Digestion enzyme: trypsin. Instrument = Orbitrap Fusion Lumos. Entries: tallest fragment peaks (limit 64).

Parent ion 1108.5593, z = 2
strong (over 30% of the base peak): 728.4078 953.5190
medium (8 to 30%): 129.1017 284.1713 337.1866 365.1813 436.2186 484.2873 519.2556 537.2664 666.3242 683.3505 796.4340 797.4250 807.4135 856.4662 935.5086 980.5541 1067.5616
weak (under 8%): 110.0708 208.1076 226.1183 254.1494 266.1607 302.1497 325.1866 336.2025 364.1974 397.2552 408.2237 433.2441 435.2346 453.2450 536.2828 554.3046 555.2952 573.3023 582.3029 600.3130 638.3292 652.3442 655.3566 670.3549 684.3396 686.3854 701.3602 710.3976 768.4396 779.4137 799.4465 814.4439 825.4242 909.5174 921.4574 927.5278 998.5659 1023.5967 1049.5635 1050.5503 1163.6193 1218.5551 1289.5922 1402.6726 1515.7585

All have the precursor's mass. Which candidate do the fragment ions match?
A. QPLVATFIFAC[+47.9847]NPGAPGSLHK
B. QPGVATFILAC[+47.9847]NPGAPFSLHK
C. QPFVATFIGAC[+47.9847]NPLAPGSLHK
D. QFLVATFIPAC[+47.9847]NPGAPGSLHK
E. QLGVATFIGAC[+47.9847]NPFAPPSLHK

Answer: B
Matched b and y fragment ions: 4 for A, 18 for B, 4 for C, 3 for D and 4 for E.

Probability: 90%
Ion assignments:
ion	m/z
y(2)+ +HK	284.1713
y(3)+ +L	397.2552
y(4)+ +S	484.2873
y(6)+ +PF	728.4078
y(7)+ +A	799.4465
y(8)+ +G	856.4662
y(9)+ +P	953.5190
y(10)+ +N	1067.5616
y(11)+ +C[+47.9847]	1218.5551
y(12)+ +A	1289.5922
y(13)+ +L	1402.6726
y(14)+ +I	1515.7585
b(2)+ +QP	226.1183
b(5)+ +GVA	453.2450
b(7)+ +TF	701.3602
b(8)+ +I	814.4439
b(9)+ +L	927.5278
b(10)+ +A	998.5659
y(1)-H2O+	129.1017
y(2)-H2O+	266.1607
y(6)-H2O+	710.3976
y(9)-H2O+	935.5086
b(2)-H2O+	208.1076
b(4)-H2O+	364.1974
b(4)-NH3+	365.1813
b(5)-H2O+	435.2346
b(5)-NH3+	436.2186
b(6)-H2O+	536.2828
b(6)-NH3+	537.2664
b(7)-H2O+	683.3505
b(7)-NH3+	684.3396
b(8)-H2O+	796.4340
b(8)-NH3+	797.4250
b(9)-H2O+	909.5174
b(10)-H2O+	980.5541
int. PGV	254.1494
int. PGVA	325.1866
int. ATFI	433.2441
int. PGVATF	573.3023
int. PFSLH	582.3029
imm(H)	110.0708